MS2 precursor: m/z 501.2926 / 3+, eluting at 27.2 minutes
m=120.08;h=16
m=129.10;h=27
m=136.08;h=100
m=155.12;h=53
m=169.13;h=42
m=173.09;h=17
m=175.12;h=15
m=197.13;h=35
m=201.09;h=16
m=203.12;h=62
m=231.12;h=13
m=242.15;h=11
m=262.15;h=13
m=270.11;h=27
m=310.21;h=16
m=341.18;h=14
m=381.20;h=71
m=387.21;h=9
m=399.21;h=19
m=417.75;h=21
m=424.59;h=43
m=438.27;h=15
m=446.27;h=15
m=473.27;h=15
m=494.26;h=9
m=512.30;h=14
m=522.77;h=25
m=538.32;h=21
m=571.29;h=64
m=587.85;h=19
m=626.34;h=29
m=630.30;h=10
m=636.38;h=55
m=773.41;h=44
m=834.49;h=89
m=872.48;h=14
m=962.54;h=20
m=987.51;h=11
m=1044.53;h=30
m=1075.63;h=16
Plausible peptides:
#1 VMPVLQPYKLASR [almost certain, 99%]
Monoisotopic mass: 1500.8487 Da; Share of listed intensity explained: 54%; Bond coverage: 8 of 12; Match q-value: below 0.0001; Measured neutral mass: 1500.856 Da
Assignments: 136.08 = imm(Y), 169.13 = internal PV-CO, 175.12 = y1, 197.13 = internal PV, 203.12 = a2, 231.12 = b2, 242.15 = internal LQ, 262.15 = y2, 310.21 = internal PVL, 417.75 = y7^2+, 424.59 = y11^3+, 438.27 = internal PVLQ, 446.27 = y4, 538.32 = y9^2+, 587.85 = y10^2+, 636.38 = y11^2+, 834.49 = y7, 962.54 = y8, 1075.63 = y9
Likely also present: EAYPGDVFNLHSR, charge 3, m/z 502.25; its peaks: 201.09 = b2, 399.21 = y3, 626.34 = y5, 773.41 = y6, 872.48 = y7, 987.51 = y8, 1044.53 = y9

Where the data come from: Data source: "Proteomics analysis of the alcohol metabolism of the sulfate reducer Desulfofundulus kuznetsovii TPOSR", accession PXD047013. The sample was obtained from Desulfofundulus sp. TPOSR. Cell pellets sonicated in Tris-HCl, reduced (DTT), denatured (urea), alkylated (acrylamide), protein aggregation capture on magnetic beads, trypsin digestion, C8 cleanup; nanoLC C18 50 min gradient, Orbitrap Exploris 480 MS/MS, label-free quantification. The sample: strain: TPOSR (DSM 110707); genome: GCF_011393055.1; material: cells; treatment: lactate (20 mM) as electron donor; time: mid-exponential phase. Proteolysis was carried out with trypsin. The measurements used Orbitrap Exploris 480 as the mass spectrometer and HCD for fragmentation.